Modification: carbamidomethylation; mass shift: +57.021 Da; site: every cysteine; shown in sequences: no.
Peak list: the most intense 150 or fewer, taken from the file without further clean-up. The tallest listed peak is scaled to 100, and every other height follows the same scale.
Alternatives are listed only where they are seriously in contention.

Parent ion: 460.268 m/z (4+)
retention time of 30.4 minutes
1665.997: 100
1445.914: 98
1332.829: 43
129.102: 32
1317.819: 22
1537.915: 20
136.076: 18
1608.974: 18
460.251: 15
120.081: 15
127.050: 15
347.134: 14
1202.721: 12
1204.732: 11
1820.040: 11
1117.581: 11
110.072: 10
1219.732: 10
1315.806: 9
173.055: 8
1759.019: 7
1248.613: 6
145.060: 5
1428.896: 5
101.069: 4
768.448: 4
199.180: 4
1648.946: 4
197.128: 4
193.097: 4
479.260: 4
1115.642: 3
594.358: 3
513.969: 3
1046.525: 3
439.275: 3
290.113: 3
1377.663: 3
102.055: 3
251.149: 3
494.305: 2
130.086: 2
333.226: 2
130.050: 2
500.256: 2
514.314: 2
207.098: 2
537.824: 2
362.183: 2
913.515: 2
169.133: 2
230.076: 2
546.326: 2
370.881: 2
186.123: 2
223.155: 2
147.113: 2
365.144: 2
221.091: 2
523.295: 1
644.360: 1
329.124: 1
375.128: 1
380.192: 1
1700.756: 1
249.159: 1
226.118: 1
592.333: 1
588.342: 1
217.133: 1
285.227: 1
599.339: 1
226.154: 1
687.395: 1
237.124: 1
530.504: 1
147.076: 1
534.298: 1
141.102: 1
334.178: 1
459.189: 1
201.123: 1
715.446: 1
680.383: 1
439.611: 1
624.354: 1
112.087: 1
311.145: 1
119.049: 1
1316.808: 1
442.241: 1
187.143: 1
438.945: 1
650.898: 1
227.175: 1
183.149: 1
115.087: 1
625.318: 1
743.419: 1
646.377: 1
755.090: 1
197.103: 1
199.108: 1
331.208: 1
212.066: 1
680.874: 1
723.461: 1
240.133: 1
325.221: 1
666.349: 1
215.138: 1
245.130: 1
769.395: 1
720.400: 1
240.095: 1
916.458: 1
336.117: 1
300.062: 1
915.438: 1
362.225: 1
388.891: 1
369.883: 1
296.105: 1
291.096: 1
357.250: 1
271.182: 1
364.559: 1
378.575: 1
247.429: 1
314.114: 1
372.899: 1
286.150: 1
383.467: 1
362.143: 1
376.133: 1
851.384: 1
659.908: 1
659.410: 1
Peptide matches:
- GDGYILSIHRIPRGRK: 90%
PTMs: none | Bond coverage: 5 of 15 | Protein: Lysosomal acid lipase/cholesteryl ester hydrolase (Lipa, Q9Z0M5) | Location: 54-69
Ion assignments:
147.113: y1
1332.829: y11
1445.914: y12
723.461: y12²⁺
1608.974: y13
1665.997: y14
173.055: b2
230.076: b3
129.102: y1-H2O
130.086: y1-NH3
1202.721: y10-NH3
1315.806: y11-NH3
1428.896: y12-NH3
212.066: b3-H2O
375.128: b4-H2O
145.060: a2
193.097: int GY-CO
199.180: int IL-CO
201.123: int LS
221.091: int GY
223.155: int IH-CO
227.175: int IL
251.149: int IH
334.178: int GYI
336.117: int DGY
110.072: imm H
112.087: imm R-NH3
136.076: imm Y
376.133: b4-H2O M+1
1316.808: y11-NH3 M+1

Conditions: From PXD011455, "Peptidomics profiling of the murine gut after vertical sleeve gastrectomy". The sample derives from Mus musculus. The study asks whether raised plasma GLP-1 and PYY after bariatric surgery come from changes in gut hormone production. Peptides were profiled in stomach, intestinal regions and pancreas of mice after vertical sleeve gastrectomy or sham surgery. Sample conditions: extract: 80% acetonitrile supernatant, HLB solid phase extraction, reduced and alkylated peptides. Digestion enzyme: none used. The measurements were made on Q Exactive.